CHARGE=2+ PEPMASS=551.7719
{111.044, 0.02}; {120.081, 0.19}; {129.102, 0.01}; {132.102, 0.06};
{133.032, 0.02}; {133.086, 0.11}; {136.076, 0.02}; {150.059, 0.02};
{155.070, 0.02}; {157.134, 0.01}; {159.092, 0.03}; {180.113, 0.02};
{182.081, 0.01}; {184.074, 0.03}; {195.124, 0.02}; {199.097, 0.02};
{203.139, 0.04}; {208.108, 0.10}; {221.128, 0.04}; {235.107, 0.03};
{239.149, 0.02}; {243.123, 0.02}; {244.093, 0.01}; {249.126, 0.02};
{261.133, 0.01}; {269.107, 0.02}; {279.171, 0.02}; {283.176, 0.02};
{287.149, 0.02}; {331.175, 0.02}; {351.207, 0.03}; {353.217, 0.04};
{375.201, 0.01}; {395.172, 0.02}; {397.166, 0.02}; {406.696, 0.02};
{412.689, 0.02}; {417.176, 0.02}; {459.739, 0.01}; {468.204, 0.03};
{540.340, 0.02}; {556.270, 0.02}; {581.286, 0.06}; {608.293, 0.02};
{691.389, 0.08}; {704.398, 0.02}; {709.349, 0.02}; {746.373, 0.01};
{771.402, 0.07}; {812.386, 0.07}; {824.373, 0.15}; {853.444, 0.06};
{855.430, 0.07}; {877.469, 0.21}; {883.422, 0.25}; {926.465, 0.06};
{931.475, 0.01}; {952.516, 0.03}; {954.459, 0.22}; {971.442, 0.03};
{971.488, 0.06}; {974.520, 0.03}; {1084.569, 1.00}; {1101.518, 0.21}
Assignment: MHQALQDFL
Match confidence: very high, 99%
PTMs: none | Calculated monoisotopic mass: 1101.5277 Da | Explained intensity: 17% | Bonds covered: 8 of 8 | Taxon: Homo sapiens
Matched peaks: 120.081: Imm-F; 132.102: y1; 269.107: b2; 279.171: y2; 397.166: b3; 412.689: b7(2+); 468.204: b4; 581.286: b5; 709.349: b6; 824.373: b7; 971.442: b8; 971.488: y8

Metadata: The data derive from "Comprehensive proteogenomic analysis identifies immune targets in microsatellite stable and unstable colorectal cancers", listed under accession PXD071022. The sample material stems from Homo sapiens. Conditions of this sample: material: primary tumor tissue (colon); clinical group: colorectal adenocarcinoma; extract: HLA class I peptides (W6/32 immunoprecipitation). There was no protease digestion in this experiment. The mass spectrometer was Orbitrap Ascend.